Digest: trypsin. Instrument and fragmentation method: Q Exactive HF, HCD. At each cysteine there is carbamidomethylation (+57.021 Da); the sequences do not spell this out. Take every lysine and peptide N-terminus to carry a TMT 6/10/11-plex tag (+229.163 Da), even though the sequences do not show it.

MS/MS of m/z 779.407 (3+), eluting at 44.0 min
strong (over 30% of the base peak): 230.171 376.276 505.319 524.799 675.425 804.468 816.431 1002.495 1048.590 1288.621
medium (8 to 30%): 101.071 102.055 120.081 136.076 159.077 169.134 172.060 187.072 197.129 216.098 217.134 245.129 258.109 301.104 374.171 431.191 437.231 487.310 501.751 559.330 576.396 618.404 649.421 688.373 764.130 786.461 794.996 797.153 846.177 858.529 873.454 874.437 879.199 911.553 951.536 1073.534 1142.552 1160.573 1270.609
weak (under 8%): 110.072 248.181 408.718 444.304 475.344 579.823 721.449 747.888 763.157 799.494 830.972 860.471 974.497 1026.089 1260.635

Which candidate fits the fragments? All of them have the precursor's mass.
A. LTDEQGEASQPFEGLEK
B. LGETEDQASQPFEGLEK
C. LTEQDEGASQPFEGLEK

Choice A, LTDEQGEASQPFEGLEK. Ion types: b and y; matched: 17 for A, 13 for B and 14 for C.

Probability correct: 99%
Annotation: 101.071 = imm Q, 102.055 = imm E, 120.081 = imm F, 159.077 = internal AS, 187.072 = internal GE, 216.098 = internal SQ, 217.134 = internal PF-CO, 230.171 = cleaved tag, 245.129 = internal PF, 258.109 = internal EQ, 374.171 = internal PFE, 376.276 = y1, 431.191 = internal PFEG, 444.304 = b2, 487.310 = y2-H2O, 505.319 = y2, 524.799 = y7++, 559.330 = b3, 579.823 = y8-H2O++, 618.404 = y3, 675.425 = y4, 688.373 = b4, 786.461 = y5-H2O, 804.468 = y5, 816.431 = b5, 873.454 = b6, 951.536 = y6, 974.497 = a7, 1002.495 = b7, 1048.590 = y7, 1073.534 = b8, 1142.552 = b9-H2O, 1160.573 = b9, 1260.635 = a10, 1270.609 = b10-H2O, 1288.621 = b10